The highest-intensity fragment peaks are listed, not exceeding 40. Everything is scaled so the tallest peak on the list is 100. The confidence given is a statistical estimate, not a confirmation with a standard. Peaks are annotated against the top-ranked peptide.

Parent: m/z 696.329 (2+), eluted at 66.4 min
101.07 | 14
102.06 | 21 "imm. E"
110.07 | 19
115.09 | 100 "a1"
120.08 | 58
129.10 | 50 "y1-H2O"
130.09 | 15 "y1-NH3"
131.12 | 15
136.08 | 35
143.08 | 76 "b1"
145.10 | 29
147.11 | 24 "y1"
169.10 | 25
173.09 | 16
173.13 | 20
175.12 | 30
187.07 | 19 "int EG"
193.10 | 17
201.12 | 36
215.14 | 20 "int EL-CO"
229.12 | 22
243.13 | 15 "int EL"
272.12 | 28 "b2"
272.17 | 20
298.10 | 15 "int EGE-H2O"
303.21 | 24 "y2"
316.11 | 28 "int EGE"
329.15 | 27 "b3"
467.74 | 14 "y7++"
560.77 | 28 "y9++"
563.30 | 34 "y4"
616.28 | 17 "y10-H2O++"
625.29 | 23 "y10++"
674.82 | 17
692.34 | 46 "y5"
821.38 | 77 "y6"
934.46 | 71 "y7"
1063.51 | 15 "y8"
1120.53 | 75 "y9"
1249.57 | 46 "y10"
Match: [Carbamyl]-VEGELEEMERK (very high)
Backbone bonds with an ion: 9 of 10
Measured neutral mass: 1390.643 Da
Residues whose order the peaks leave open: M8-E9

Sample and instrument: This sample is of Homo sapiens origin. Experimental condition: material: kidney tissue; method: LC-MS/MS, Q Exactive HF. Digest: trypsin. Precursors were fragmented using HCD.